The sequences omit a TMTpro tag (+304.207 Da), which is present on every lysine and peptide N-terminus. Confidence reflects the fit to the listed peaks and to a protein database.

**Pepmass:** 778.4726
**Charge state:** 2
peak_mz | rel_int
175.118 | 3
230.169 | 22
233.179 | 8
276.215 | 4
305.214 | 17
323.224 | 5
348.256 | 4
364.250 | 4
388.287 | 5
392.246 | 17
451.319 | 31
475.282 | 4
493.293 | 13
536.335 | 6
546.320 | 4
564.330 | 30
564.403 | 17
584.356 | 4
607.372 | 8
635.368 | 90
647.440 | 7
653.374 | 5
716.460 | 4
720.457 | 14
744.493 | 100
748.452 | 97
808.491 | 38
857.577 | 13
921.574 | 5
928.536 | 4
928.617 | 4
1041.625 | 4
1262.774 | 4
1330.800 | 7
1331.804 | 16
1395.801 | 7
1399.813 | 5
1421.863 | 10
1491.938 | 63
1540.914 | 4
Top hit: STAALPM[+15.9949]LK
Estimated confidence: 85%
Could also be: STAALP[+15.9949]MLK [10%]
The doubt is over which residue is modified.
Formula: C57[13C]14H124N12[15N]4O19S; Protein's organism: Mus musculus; Termini: one end was not made by the enzyme; Order taken from the database: P6-M7
Explained peaks under the best match:
- 305.214: cleaved tag
- 364.250: a1
- 392.246: b1
- 451.319: y1
- 475.282: b2-H2O
- 493.293: b2
- 536.335: a3
- 546.320: b3-H2O
- 564.330: b3
- 564.403: y2
- 607.372: a4
- 635.368: b4
- 647.440: y3-CH4SO
- 720.457: a5
- 744.493: y4-CH4SO
- 748.452: b5
- 808.491: y4
- 857.577: y5-CH4SO
- 921.574: y5
- 928.536: b7-CH4SO
- 928.617: y6-CH4SO
- 1041.625: b8-CH4SO

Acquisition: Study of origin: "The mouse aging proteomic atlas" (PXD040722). The sample derives from Mus musculus. Sample details: strain: C57BL/6J; genotype: wild type; mixed in run: ages 6, 15, 24 and 30 months. Digested with trypsin. Instrument = Orbitrap Fusion Lumos.